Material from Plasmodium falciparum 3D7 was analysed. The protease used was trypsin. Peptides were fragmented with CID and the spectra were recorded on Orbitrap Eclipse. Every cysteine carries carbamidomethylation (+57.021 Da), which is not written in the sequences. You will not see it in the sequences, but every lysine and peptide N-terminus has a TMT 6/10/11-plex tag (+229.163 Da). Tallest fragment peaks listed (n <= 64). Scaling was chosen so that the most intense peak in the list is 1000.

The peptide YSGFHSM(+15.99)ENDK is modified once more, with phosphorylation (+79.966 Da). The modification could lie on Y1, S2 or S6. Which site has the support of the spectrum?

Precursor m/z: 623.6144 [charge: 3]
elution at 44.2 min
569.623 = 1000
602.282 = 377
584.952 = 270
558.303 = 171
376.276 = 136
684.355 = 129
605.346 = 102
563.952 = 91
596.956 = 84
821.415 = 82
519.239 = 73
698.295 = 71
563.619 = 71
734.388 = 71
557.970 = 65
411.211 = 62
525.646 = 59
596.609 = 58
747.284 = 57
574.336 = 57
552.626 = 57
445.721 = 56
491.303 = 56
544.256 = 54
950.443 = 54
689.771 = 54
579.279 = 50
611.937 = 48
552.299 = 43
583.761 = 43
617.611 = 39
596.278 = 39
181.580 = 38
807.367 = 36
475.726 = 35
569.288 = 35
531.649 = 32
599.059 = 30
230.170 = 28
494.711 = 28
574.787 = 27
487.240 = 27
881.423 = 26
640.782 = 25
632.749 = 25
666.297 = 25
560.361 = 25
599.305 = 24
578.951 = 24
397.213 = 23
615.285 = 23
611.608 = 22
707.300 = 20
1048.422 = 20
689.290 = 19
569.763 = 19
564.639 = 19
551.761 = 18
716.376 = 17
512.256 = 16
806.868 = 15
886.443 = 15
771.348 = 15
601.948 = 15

The signal assigned to b5++ at 411.211, b4+ at 684.355 and b5+ at 821.415 is compatible with S6 and not with S2. Agreement with b5++ at 411.211, b4+ at 684.355 and b5+ at 821.415 is found for S6 but not for Y1. YSGFHS(+79.97)M(+15.99)ENDK, with S6 as the site.

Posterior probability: 0.99
Annotated peaks: 376.28: y1+ +K | 491.30: y2+ +D | 605.35: y3+ +N | 734.39: y4+ +E | 881.42: y5+ +M(+15.99) | 1048.42: y6+ +S(+79.97) | 684.36: b4+ | 821.42: b5+ +H | 411.21: b5++ | 494.71: b6++ +S(+79.97) | 632.75: b8++ +M(+15.99)E | 689.77: b9++ +N | 747.28: b10++ +D | 716.38: y4-H2O+ | 950.44: y6-H3PO4+ | 475.73: y6-H3PO4++ | 544.26: y7-H3PO4++ | 445.72: b6-H3PO4++ | 519.24: b7-H3PO4++ | 583.76: b8-H3PO4++ | 640.78: b9-H3PO4++ | 698.30: b10-H3PO4++ | 602.28: parent-CH4SO+++ | 617.61: parent-H2O+++ | 230.17: cleaved tag